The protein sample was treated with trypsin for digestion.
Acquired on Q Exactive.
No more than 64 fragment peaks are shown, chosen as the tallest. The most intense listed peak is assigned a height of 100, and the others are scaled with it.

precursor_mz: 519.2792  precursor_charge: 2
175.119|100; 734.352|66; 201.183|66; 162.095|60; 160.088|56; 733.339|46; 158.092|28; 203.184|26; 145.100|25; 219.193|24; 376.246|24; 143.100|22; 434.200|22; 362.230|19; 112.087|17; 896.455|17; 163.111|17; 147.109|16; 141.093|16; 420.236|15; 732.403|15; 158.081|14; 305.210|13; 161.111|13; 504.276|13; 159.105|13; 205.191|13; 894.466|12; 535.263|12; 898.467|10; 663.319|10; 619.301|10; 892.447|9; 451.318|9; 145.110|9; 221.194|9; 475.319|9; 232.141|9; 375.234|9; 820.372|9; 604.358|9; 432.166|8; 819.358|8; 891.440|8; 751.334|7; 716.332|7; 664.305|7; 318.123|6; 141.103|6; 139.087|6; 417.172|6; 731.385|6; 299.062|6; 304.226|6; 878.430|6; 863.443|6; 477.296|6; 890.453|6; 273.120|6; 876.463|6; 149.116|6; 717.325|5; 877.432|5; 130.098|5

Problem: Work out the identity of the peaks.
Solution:
y1 175.119
y4 434.200
b1 362.230
b2 475.319
b3 604.358
b6 863.443
y1-NH3 158.092
y2-NH3 273.120
y4-NH3 417.172
b5-NH3 731.385
imm(R-NH3) 112.087

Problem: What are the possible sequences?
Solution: [iTRAQ8plex]-GLQ[Deamidated]SGDR
Confidence in the match: fairly high, 95%

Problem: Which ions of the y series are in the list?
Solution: y1 and y4.